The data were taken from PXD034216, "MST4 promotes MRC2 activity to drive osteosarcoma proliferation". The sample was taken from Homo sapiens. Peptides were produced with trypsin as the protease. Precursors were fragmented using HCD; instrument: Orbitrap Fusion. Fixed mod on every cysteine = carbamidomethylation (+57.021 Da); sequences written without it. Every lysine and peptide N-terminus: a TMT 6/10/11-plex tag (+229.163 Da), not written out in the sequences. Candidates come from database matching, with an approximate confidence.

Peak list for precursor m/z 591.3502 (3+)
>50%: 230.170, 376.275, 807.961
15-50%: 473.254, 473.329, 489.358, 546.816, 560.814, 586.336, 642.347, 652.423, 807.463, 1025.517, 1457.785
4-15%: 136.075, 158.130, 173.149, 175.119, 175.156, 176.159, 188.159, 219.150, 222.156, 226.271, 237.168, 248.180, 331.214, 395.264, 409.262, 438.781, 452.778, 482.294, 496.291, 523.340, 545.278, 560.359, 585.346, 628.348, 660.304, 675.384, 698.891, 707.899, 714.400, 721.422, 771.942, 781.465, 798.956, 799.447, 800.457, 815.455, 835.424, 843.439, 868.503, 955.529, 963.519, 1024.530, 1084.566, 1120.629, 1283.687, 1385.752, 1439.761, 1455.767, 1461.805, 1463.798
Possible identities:
#1 TKESSEYLK: confident, 99%
Modifications: only the fixed ones
Elemental formula: C71[13C]12H137N14[15N]3O24
Theoretical neutral mass: 1771.0336 Da
Precursor error: -2.7 ppm
Explained intensity: 42%
Bond coverage: 8 of 8
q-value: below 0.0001
Protein match: Clustered mitochondria protein homolog (CLUH, O75153)
Position in protein: 1187-1195
Taxon: Homo sapiens
Stretches of unproven order: none
Assigned peaks: y1 (376.275), y2 (489.358), y3 (652.423), y4 (781.465), y5 (868.503), y6 (955.529), y7 (1084.566), y8^2 (721.422), b1 (331.214), b3^2 (409.262), b4^2 (452.778), b5^2 (496.291), b6 (1120.629), b6^2 (560.814), b7 (1283.687), b7^2 (642.347), b8^2 (698.891), prec-H2O^3 (585.346), Y immonium (136.075), intact tag (230.170)